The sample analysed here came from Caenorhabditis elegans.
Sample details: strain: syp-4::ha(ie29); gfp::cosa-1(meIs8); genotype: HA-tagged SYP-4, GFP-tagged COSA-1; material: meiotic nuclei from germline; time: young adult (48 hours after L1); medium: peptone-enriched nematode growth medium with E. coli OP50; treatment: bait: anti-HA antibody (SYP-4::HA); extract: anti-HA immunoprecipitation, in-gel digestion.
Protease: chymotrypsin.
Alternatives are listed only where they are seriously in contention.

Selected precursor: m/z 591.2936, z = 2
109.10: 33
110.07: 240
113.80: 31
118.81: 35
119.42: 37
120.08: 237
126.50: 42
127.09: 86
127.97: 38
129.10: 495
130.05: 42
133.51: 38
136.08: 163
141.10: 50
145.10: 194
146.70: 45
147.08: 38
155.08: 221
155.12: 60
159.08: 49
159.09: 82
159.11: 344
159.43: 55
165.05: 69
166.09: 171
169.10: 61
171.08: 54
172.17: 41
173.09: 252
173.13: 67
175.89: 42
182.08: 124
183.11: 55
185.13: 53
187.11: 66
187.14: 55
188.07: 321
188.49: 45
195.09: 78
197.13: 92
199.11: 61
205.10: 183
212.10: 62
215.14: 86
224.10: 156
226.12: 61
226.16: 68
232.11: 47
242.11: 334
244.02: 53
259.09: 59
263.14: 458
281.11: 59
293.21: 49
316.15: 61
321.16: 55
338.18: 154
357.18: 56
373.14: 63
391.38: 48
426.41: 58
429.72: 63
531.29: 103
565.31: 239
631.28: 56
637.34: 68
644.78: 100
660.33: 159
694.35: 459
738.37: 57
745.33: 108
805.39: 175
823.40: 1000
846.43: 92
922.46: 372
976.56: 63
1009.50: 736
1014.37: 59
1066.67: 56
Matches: {"ATSVEENIRY": "99%"}
Elemental formula: C50H80N14O19
Calculated monoisotopic mass: 1180.5724 Da
Intensity explained: 49%
Bonds covered: 7 of 9
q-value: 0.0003
Species: Caenorhabditis elegans
Precursor neutral mass: 1180.573 Da
Annotated peaks: 136.08 = imm. Y, 145.10 = a2, 155.08 = b2-H2O, 159.11 = SV-CO internal, 169.10 = SV-H2O internal, 173.09 = b2, 182.08 = y1, 187.11 = SV internal, 242.11 = b3-H2O, 259.09 = EE internal, 316.15 = SVE internal, 321.16 = y2-NH3, 338.18 = y2, 357.18 = ENI internal, 373.14 = EEN internal, 565.31 = y4, 694.35 = y5, 805.39 = y6-H2O, 823.40 = y6, 922.46 = y7, 1009.50 = y8